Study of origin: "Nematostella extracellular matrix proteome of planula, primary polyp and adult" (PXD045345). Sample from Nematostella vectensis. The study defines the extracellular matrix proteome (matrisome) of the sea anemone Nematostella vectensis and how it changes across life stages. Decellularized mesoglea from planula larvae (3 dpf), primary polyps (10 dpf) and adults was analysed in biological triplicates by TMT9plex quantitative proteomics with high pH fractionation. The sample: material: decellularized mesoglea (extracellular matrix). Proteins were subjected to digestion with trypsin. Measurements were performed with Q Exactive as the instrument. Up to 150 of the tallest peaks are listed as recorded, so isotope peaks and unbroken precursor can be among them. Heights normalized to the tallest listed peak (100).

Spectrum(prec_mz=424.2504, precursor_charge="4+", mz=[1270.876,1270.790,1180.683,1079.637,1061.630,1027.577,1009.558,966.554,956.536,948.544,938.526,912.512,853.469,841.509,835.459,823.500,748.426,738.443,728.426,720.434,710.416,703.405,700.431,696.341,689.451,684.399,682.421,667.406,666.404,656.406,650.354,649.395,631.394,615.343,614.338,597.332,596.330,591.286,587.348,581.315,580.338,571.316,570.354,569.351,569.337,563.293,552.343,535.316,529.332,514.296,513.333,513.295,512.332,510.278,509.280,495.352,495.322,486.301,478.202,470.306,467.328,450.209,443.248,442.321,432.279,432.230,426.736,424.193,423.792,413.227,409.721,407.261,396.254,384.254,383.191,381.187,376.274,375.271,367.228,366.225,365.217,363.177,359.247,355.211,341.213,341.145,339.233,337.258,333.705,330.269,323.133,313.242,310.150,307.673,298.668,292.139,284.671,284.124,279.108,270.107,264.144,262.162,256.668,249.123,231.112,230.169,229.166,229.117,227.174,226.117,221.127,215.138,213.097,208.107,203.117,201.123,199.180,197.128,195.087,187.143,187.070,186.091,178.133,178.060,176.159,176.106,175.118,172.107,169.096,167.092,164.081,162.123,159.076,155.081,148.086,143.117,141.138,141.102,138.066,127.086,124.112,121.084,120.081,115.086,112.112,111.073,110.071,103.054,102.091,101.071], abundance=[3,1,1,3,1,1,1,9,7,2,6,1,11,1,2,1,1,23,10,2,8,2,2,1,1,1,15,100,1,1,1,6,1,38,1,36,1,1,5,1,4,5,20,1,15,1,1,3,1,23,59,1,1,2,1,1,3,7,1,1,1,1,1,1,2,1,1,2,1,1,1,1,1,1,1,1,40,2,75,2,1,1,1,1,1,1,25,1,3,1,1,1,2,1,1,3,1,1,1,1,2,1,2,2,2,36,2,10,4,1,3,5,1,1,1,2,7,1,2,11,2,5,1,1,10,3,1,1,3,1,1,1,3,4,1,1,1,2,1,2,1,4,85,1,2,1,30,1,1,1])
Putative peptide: (tmt)-HFTLLDAPGHK(tmt) - almost certain
Chemical formula: C73[13C]8H126N18[15N]2O19 | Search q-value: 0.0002 | Order not fixed by the main ion series: none
Fragment ions:
667.41: y4
120.08: F immonium
367.23: b1
513.33: y2
376.27: y1
615.34: b3
230.17: intact tag
597.33: b3-H2O
110.07: H immonium
339.23: a1
514.30: b2
738.44: y5
570.35: y3
853.47: y6
187.14: internal TL-CO
229.12: internal LD
728.43: b4
966.55: y7
710.42: b4-H2O
486.30: a2
199.18: internal LL-CO
956.54: b6
649.40: y4-H2O
938.53: b6-H2O
215.14: internal TL
587.35: a3
121.08: F immonium isotope
155.08: internal PG
227.17: internal LL
292.14: internal PGH
159.08: internal DA-CO
221.13: internal FT-CO
169.10: internal AP
1079.64: y8
495.32: y2-H2O
141.10: internal AP-CO
201.12: internal LD-CO
700.43: a4
195.09: internal GH
948.54: y7-H2O
231.11: internal FT-H2O
249.12: internal FT
127.09: internal PG-CO
835.46: y6-H2O
187.07: internal DA
167.09: internal GH-CO
1061.63: y8-H2O
197.13: internal TL-H2O
226.12: internal APG
1009.56: b7-H2O
443.25: internal TLLD
111.07: H immonium isotope
841.51: b5
363.18: internal APGH
359.25: y1-NH3
552.34: y3-H2O
823.50: b5-H2O
284.12: internal DAP
1027.58: b7
1180.68: y9
341.15: internal DAPG